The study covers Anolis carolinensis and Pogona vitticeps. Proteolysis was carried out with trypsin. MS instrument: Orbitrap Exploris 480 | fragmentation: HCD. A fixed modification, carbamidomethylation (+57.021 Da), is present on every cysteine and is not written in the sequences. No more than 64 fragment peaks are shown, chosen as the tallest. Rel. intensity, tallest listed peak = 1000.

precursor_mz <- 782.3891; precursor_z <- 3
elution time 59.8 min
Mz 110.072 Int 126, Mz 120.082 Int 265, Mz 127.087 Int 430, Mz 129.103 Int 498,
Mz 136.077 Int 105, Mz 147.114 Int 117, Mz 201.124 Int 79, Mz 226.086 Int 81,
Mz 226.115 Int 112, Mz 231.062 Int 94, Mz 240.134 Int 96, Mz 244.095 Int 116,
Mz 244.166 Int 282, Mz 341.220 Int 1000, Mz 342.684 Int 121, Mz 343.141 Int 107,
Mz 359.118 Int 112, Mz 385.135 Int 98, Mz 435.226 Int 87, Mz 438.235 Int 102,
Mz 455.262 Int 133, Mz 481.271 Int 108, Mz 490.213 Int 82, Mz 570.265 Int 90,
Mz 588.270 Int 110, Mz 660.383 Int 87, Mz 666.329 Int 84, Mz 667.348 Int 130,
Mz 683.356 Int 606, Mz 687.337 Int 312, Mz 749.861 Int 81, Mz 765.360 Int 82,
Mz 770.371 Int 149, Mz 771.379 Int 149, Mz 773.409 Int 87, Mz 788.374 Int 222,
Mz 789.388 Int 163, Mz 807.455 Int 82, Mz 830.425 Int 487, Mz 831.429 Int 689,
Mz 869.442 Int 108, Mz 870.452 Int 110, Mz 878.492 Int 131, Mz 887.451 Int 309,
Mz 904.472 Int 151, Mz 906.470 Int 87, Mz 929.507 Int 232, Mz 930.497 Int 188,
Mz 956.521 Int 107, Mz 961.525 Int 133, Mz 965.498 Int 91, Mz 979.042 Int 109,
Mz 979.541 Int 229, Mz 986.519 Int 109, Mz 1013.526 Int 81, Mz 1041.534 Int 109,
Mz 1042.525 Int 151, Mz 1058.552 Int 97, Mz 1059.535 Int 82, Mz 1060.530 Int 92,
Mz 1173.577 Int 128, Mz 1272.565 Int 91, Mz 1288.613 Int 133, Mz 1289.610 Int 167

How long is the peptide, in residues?
The peptide is 21 residues long.

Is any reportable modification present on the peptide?
Yes, carbamylation on K10.

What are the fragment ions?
[(147.114, "y1 +K"), (244.166, "y2 +P"), (341.220, "y3 +P"), (455.262, "y4 +N"), (683.356, "y6 +PM"), (830.425, "y7 +F"), (929.507, "y8 +V"), (588.270, "b6"), (687.337, "b7 +V"), (788.374, "b8 +T"), (887.451, "b9 +V"), (1058.552, "b10 +K[Carbamyl]"), (1173.577, "b11 +D"), (1288.613, "b12 +D"), (129.103, "y1-H2O"), (438.235, "y4-NH3"), (666.329, "y6-NH3"), (870.452, "y15-H2O^2"), (240.134, "b2-H2O"), (770.371, "b8-H2O"), (869.442, "b9-H2O"), (435.226, "b9-H2O^2"), (1041.534, "b10-NH3"), (749.861, "b14-NH3^2"), (201.124, "internal-TV"), (231.062, "internal-DD"), (244.095, "internal-DQ"), (359.118, "internal-DDQ"), (490.213, "internal-FPMN"), (120.082, "F immonium"), (771.379, "b8-H2O isotope"), (1289.610, "b12 isotope")]

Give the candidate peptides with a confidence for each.
1) KEGGDTVTVK[Carbamyl]DDQVFPMNPPK (0.90)